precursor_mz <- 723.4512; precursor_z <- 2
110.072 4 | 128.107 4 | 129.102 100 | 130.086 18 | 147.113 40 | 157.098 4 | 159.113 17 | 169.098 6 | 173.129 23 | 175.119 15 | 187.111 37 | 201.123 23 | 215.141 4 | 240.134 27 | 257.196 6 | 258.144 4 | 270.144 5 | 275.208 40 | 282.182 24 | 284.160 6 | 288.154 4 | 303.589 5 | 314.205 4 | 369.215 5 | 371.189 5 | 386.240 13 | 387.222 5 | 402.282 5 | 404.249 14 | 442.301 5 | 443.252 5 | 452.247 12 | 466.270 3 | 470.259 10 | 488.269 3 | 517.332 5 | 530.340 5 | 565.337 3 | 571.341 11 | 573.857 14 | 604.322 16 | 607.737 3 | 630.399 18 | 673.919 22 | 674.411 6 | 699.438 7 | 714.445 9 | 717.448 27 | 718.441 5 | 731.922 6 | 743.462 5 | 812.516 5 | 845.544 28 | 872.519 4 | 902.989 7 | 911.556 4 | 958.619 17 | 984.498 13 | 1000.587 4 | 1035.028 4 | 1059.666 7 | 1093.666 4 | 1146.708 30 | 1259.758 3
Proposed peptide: VSLSTIKSLIEKK (prob. 99%)
Modifications: none | Source protein: DNA-directed RNA polymerase subunit Rpo1C (rpo1C, Q8U0M5) | Residues: 2-14
Peak labels:
- 147.113: y1
- 275.208: y2
- 404.249: y3
- 517.332: y4
- 717.448: y6
- 845.544: y7
- 958.619: y8
- 1059.666: y9
- 530.340: y9^2
- 1146.708: y10
- 573.857: y10^2
- 630.399: y11^2
- 673.919: y12^2
- 387.222: b4
- 488.269: b5
- 129.102: y1-H2O
- 130.086: y1-NH3
- 257.196: y2-H2O
- 386.240: y3-H2O
- 699.438: y6-H2O
- 565.337: y10-NH3^2
- 169.098: b2-H2O
- 282.182: b3-H2O
- 369.215: b4-H2O
- 470.259: b5-H2O
- 911.556: b9-H2O
- 159.113: a2
- 714.445: prec-H2O^2
- 173.129: int SL-CO
- 201.123: int SL
- 240.134: int EK-H2O
- 258.144: int EK
- 270.144: int SLS-H2O
- 288.154: int SLS
- 314.205: int SLI
- 442.301: int IKSL
- 443.252: int SLIE

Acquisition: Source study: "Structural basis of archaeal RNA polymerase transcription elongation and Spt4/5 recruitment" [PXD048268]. The origin of the sample is Pyrococcus furiosus. enzyme=trypsin. Mass spectrometer used: Q Exactive HF.